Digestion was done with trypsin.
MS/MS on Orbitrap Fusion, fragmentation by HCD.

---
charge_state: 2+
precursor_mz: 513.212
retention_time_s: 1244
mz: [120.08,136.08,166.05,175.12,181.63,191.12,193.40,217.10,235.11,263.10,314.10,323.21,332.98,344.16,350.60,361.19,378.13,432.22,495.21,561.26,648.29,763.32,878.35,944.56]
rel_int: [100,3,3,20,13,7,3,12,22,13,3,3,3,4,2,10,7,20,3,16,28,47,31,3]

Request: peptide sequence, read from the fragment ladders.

Charge 2+ and m/z 513.212 put the neutral mass of the precursor at 1024.409 Da.

y ions: C-terminus first, starting mass water plus a proton (19.018):
y1 175.12: +156.10 = R
y ion 361.19: +186.07 = a gap consistent with W, or A + D, or E + G
y ion 432.22: +71.03 = A
y ion 561.26: +129.04 = E
y ion 648.29: +87.03 = S
y ion 763.32: +115.03 = D
y ion 878.35: +115.03 = D
The last y ion falls 147.07 short of MH+, which corresponds to F

b series (read from the N-terminus; start 1.007, a proton):
b2 263.10: +262.09 = a gap consistent with D + F, or M + M
b3 378.13: +115.03 = D

What the steps support is FDDSEA[186.07]R; they leave the rest open.

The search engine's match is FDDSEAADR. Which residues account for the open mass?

AD accounts for the 186.07 gap (calc. 186.064).
Whole peptide: calculated 1024.410 Da, measured 1024.409.

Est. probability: 0.99
Annotation: imm F 120.08; y7 763.32; y8 878.35; y6 648.29; a2 235.11; y4 432.22; y1 175.12; y5 561.26; b2 263.10; y3 361.19; b3 378.13; y3-NH3 344.16